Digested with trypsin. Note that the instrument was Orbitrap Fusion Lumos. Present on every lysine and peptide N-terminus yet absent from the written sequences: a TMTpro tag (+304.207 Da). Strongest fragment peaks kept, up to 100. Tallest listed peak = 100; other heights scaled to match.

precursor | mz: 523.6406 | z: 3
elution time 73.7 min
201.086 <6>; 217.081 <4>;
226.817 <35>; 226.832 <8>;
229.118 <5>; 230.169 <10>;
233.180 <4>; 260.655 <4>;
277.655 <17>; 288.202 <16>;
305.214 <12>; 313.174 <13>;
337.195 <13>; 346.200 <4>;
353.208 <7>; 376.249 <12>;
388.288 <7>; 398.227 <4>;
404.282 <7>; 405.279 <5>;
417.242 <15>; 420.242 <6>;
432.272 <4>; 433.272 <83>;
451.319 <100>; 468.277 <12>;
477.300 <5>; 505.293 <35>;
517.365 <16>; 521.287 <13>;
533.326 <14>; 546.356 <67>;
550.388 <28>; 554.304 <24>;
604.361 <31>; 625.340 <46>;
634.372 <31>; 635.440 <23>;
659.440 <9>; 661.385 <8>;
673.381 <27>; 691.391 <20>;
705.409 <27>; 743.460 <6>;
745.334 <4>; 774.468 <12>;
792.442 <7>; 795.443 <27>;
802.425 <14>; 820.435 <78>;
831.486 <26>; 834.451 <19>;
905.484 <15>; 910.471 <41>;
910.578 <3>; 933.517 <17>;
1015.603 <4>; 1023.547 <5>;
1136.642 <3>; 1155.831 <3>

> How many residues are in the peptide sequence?
11 residues in total.

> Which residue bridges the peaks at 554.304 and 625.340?
For a gap of 71.036, the match is alanine (A), with residue mass 71.037.

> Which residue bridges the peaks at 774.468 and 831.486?
The spacing comes out at 57.018. That corresponds to glycine (G), residue mass 57.021.

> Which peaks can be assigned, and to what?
[(288.202, "y2 +LR"), (417.242, "y3 +E"), (554.304, "y4 +H"), (277.655, "y4^2+"), (625.340, "y5 +A"), (313.174, "y5^2+"), (795.443, "y7 +GI"), (398.227, "y7^2+"), (910.471, "y8 +D"), (1023.547, "y9 +I"), (1136.642, "y10 +L"), (433.272, "b1 +Q"), (546.356, "b2 +L"), (659.440, "b3 +I"), (774.468, "b4 +D"), (831.486, "b5 +G"), (1015.603, "b7 +IA"), (405.279, "a1"), (305.214, "intact tag")]

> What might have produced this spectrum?
QLIDGIAHELR
ID confidence: 99%
Another precursor seems to contribute: DTLAEALVK, charge 3, m/z 523.32; its peaks: y1 451.319, b2 521.287, y2 550.388, b3 634.372, b4 705.409, b5 834.451, b6 905.484